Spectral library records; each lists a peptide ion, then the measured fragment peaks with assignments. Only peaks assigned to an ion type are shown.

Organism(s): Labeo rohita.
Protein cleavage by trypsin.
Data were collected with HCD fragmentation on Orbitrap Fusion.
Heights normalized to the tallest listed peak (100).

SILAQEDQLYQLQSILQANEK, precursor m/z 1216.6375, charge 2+
(173.127,29)[a2]  (185.127,13)[internal-LA]  (200.102,14)[internal-AQ]  (201.122,35)[b2]  (244.092,10)[internal-DQ]
(258.107,13)[internal-QE]  (276.153,9)[y2]  (292.128,8)[internal-YQ]  (313.184,24)[internal-LAQ]  (314.205,57)[b3]
(329.142,13)[internal-AQE]  (355.120,8)[internal-QED-H2O]  (367.230,7)[b4-H2O]  (373.132,18)[internal-QED]  (385.243,19)[b4]
(390.195,42)[y3]  (405.211,9)[internal-QLY]  (461.231,69)[y4]  (501.187,10)[internal-QEDQ]  (513.299,11)[b5]
(571.275,12)[y5-H2O]  (572.261,27)[y5-NH3]  (589.290,63)[y5]  (624.331,9)[b6-H2O]  (642.340,15)[b6]
(702.371,100)[y6]  (757.370,16)[b7]  (815.456,30)[y7]  (867.417,18)[b8-H2O]  (868.400,11)[b8-NH3]
(885.435,22)[b8]  (902.488,85)[y8]  (980.500,19)[b9-H2O]  (981.482,15)[b9-NH3]  (998.505,32)[b9]
(1013.517,23)[y9-NH3]  (1030.541,60)[y9]  (1143.620,69)[y10]  (1161.581,13)[b10]  (1254.640,20)[y11-NH3]
(1271.678,67)[y11]  (1289.623,12)[b11]  (1402.705,15)[b12]  (1417.716,10)[y12-NH3]  (1434.743,84)[y12]
(1547.835,27)[y13]  (1790.908,9)[y15]  (1919.975,8)[y16]
Confidence: 99%

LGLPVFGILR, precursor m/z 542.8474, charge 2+
(120.080,5)[imm F]  (169.132,35)[internal-PV-CO]  (171.112,9)[b2]  (175.117,8)[y1]  (197.127,20)[internal-PV]
(284.195,5)[b3]  (401.250,44)[y7++]  (458.305,17)[y4]  (605.373,67)[y5]  (704.440,24)[y6]
(801.492,100)[y7]  (971.594,11)[y9]
Confidence: 99%

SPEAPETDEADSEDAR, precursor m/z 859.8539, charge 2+
(102.054,4)[imm E]  (157.096,15)[a2]  (185.091,24)[b2]  (199.106,5)[internal-PE-CO]  (201.085,5)[internal-EA]
(227.102,13)[internal-PE]  (246.154,21)[y2]  (296.122,12)[b3-H2O]  (298.138,9)[internal-PEA]  (314.132,47)[b3]
(357.175,8)[a4]  (361.179,4)[y3]  (367.158,11)[b4-H2O]  (385.169,35)[b4]  (577.255,13)[y5]
(611.260,3)[b6]  (658.762,6)[y12-H2O++]  (667.767,28)[y12++]  (692.282,5)[y6]  (703.285,10)[y13++]
(763.315,5)[y7]  (816.338,5)[y15++]  (892.358,9)[y8]  (1007.388,11)[y9]  (1108.431,17)[y10]
(1237.474,9)[y11]  (1316.512,3)[y12-H2O]  (1334.526,100)[y12]  (1405.560,13)[y13]  (1534.595,5)[y14]
Confidence: 99%

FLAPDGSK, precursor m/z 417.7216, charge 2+
(120.080,100)[imm F]  (129.101,25)[y1-H2O]  (130.085,9)[y1-NH3]  (141.101,6)[internal-AP-CO]  (147.111,16)[y1]
(169.096,4)[internal-AP]  (213.085,6)[internal-PD]  (216.134,2)[y2-H2O]  (233.163,62)[a2]  (234.143,3)[y2]
(252.125,4)[y5++]  (261.157,20)[b2]  (270.107,6)[internal-PDG]  (273.154,2)[y3-H2O]  (291.164,27)[y3]
(341.142,3)[internal-APDG]  (357.137,7)[internal-PDGS]  (389.166,2)[y4-NH3]  (406.189,9)[y4]  (485.229,5)[y5-H2O]
(503.241,46)[y5]  (556.267,8)[y6-H2O]  (574.278,58)[y6]  (687.360,10)[y7]
Confidence: 99%